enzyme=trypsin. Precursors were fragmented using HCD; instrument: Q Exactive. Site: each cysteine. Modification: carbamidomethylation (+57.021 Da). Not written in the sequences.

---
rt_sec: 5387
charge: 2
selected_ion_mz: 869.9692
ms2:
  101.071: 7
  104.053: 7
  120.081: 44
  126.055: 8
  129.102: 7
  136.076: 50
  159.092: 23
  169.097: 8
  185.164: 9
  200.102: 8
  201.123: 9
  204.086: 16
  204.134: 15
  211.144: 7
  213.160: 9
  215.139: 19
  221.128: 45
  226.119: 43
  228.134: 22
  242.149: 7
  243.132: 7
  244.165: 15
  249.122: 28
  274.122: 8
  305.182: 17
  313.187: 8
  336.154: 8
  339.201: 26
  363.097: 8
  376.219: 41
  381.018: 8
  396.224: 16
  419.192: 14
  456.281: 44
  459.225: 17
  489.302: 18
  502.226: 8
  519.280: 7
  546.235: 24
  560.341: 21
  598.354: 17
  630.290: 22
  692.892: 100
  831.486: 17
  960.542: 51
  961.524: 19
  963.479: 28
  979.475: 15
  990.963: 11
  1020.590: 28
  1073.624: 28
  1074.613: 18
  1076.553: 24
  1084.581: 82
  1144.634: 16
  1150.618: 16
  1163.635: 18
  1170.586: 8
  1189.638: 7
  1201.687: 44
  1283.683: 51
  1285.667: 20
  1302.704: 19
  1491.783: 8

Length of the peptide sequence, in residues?
The peptide is 18 residues long.

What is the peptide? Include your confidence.
TFSTTGALESAIAIATGK
Reliability: secure
Competing matches: nothing close

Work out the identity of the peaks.
| m/z | ion |
|---|---|
| 120.081 | immonium F |
| 129.102 | y1-H2O |
| 204.134 | y2 |
| 221.128 | a2 |
| 242.149 | GAL internal |
| 249.122 | b2 |
| 305.182 | y3 |
| 336.154 | b3 |
| 376.219 | y4 |
| 419.192 | b4-H2O |
| 489.302 | y5 |
| 560.341 | y6 |
| 831.486 | y9 |
| 960.542 | y10 |
| 1073.624 | y11 |
| 1201.687 | y13 |
| 1302.704 | y14 |

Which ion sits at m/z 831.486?
The peak at m/z 831.486 comes from y9, that is, the last 9 residues (SAIAIATGK), charge 1+.